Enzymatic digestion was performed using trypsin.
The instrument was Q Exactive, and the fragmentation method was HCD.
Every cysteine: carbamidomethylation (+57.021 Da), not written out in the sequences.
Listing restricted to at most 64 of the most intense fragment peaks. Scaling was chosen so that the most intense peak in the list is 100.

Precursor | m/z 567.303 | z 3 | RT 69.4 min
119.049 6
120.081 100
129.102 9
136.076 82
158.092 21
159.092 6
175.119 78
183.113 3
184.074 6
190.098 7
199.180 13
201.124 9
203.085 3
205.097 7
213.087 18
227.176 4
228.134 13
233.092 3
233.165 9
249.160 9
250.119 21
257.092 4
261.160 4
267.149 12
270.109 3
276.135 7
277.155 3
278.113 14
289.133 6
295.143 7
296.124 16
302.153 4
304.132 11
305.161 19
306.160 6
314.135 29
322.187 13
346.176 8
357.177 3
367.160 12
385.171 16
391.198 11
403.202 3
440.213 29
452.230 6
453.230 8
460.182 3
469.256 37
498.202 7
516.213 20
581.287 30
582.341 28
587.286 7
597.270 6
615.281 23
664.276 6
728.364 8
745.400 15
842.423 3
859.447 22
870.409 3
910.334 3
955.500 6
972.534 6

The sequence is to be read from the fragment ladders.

Charge 3+ and m/z 567.303 put the neutral mass of the precursor at 1698.887 Da.

y series, C-terminal residue first, counted from water plus a proton (19.018):
y1 175.119: +156.101 = R
y2 322.187: +147.068 = F
y3 469.256: +147.069 = F
y4 582.341: +113.085 = L/I
y5 745.400: +163.059 = Y
y6 859.447: +114.047 = N
y7 972.534: +113.087 = L/I
From the last y ion up to MH+: 727.36 = an unresolved gap

b series, N-terminal residue first, counted from a proton (1.007):
b2 213.087: +212.080 = a gap, perhaps D + P
b3 314.135: +101.048 = T
b4 385.171: +71.036 = A
b5 516.213: +131.042 = M
b6 615.281: +99.068 = V
b7 728.364: +113.083 = L/I
b9 955.500: +227.136 = a gap, perhaps A + R, or L/I + N, or Q + V

Result: [212.080 Da]TAMVLLNYLFFR, incomplete where a mass is shown. Any L could be I.

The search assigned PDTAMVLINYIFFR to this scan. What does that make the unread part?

PD weighs 212.080, for the gap of 212.080.
The peptide's calculated mass is 1698.880 Da.

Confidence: high, 99%
Ions assigned:
- y1, 175.119
- y2, 322.187
- y3, 469.256
- y4, 582.341
- y5, 745.400
- y6, 859.447
- y7, 972.534
- b2, 213.087
- b3, 314.135
- b4, 385.171
- b5, 516.213
- b6, 615.281
- b7, 728.364
- b9, 955.500
- y1-NH3, 158.092
- y2-NH3, 305.161
- y3-NH3, 452.230
- y6-NH3, 842.423
- b3-H2O, 296.124
- b4-H2O, 367.160
- b5-H2O, 498.202
- b6-H2O, 597.270
- a4, 357.177
- a6, 587.286
- int. LI-CO, 199.180
- int. AM, 203.085
- int. LI, 227.176
- int. IN, 228.134
- int. IF-CO, 233.165
- int. YI-CO, 249.160
- int. NY-CO, 250.119
- int. IF, 261.160
- int. FF-CO, 267.149
- int. YI, 277.155
- int. NY, 278.113
- int. FF, 295.143
- int. AMV, 302.153
- int. TAM, 304.132
- int. INY, 391.198
- int. TAMV, 403.202
- imm. F, 120.081
- imm. Y, 136.076